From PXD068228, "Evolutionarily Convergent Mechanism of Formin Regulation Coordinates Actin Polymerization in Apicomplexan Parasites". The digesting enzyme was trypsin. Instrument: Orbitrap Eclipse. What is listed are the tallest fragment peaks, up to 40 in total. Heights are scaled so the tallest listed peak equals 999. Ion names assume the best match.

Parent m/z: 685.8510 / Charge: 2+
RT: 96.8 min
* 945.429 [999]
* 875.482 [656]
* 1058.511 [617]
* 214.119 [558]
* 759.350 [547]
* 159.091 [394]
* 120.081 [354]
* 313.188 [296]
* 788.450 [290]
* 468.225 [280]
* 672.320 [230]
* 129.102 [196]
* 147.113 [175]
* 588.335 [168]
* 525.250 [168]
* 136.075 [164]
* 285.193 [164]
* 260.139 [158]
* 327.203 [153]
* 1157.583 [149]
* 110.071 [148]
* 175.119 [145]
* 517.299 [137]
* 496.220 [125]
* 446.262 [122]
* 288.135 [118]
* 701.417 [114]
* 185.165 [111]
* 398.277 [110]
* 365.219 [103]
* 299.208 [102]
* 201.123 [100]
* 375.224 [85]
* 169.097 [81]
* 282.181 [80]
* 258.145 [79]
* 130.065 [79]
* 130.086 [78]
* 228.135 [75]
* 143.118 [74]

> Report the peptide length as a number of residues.
Its length is 13 residues.

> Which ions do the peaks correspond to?
y1-H2O at 129.102; y1-NH3 at 130.086; y1 at 147.113; imm(W) at 159.091; y2-H2O at 258.145; int LAAA at 327.203; y3 at 375.224; y4 at 446.262; a4 at 468.225; b4 at 496.220; y5 at 517.299; y6 at 588.335; y7 at 701.417; y8 at 788.450; y9 at 875.482

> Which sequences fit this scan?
{"[Gln->pyro-Glu]-QPTWSSLAAAVEK": "confident"}
Probable second peptide in the scan: GGVVLWSFC[Carbamidomethyl]FAK, 2+, precursor 685.85. Ions: b3 at 214.119; b4 at 313.188; y3 at 365.219; y4 at 525.250; y5 at 672.320; y6 at 759.350; y7 at 945.429; y8 at 1058.511; y9 at 1157.583